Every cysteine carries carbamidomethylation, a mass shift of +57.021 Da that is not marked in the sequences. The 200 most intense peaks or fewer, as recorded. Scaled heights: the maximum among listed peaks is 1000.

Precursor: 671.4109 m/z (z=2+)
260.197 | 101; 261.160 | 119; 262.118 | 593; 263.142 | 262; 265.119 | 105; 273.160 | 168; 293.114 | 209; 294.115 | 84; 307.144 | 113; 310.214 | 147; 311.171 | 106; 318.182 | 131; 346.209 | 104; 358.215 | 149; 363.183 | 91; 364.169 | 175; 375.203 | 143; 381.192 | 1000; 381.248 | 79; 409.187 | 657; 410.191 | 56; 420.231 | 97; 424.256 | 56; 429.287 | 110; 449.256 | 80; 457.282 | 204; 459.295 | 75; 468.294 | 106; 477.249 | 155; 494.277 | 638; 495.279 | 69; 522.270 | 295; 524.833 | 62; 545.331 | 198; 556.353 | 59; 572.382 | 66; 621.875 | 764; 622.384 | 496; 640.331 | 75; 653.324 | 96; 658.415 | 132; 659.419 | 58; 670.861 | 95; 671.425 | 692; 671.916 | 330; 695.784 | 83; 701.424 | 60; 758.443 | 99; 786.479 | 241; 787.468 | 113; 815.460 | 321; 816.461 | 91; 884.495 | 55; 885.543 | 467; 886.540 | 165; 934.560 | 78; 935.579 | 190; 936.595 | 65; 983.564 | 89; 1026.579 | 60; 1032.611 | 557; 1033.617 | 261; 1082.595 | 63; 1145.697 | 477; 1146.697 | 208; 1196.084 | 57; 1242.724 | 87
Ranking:
1. VPLFVQVGE(me)VIK	very low
Observed mass: 1340.807 Da
Peaks accounted for:
| m/z | ion |
|---|---|
| 260.20 | y2 |
| 310.21 | b3 |
| 358.22 | int. PLF |
| 375.20 | int. FVQ |
| 429.29 | a4 |
| 457.28 | b4 |
| 556.35 | b5 |
| 621.88 | y11++ |
| 658.42 | y6 |
| 659.42 | y6 isotope |
| 786.48 | y7 |
| 885.54 | y8 |
| 886.54 | y8 isotope |
| 983.56 | b9 |
| 1032.61 | y9 |
| 1033.62 | y9 isotope |
| 1145.70 | y10 |
| 1146.70 | y10 isotope |

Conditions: For digestion, trypsin was used. Acquired on Orbitrap Exploris 480 with HCD.